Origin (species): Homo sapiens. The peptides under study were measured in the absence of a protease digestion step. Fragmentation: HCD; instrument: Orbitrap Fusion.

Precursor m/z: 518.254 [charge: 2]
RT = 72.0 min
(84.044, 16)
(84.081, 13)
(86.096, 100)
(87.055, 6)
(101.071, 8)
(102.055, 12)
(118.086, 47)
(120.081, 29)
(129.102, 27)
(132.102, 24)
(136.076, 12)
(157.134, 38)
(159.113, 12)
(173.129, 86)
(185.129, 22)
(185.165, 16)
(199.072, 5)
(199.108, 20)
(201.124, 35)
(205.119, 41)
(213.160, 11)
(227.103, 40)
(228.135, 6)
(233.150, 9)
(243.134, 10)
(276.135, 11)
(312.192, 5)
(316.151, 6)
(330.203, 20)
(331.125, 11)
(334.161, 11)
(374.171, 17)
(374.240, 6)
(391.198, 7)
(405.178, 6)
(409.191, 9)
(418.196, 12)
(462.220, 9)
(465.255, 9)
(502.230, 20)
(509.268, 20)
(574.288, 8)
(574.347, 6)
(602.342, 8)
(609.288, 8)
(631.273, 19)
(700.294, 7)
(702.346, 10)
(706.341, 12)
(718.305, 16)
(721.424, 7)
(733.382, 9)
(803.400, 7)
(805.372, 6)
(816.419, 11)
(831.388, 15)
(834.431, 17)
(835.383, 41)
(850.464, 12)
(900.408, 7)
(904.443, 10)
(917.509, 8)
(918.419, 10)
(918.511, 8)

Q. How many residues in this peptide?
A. 9 amino acid residues.

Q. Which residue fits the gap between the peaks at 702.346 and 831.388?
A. Difference 129.042, in line with glutamate (E) (residue mass 129.043).

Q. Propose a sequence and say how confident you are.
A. SLPEFQESV
Certainty: 0.99

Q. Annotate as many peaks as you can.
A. 118.086 -> y1 +V; 205.119 -> y2 +S; 334.161 -> y3 +E; 462.220 -> y4 +Q; 609.288 -> y5 +F; 835.383 -> y7 +PE; 201.124 -> b2 +SL; 574.288 -> b5 +PEF; 702.346 -> b6 +Q; 831.388 -> b7 +E; 918.419 -> b8 +S; 316.151 -> y3-H2O; 900.408 -> b8-H2O; 173.129 -> a2; 199.108 -> internal-PE-CO; 227.103 -> internal-PE; 276.135 -> internal-FQ; 374.171 -> internal-PEF; 405.178 -> internal-EFQ; 502.230 -> internal-PEFQ; 631.273 -> internal-PEFQE; 718.305 -> internal-PEFQES; 84.044 -> E-H2O immonium; 86.096 -> L/I immonium; 101.071 -> Q immonium; 102.055 -> E immonium; 120.081 -> F immonium
Another precursor seems to contribute: ALESFLKQV (2+, m/z 517.80): 185.129 -> b2; 374.240 -> y3; 721.424 -> y6; 850.464 -> y7; 917.509 -> b8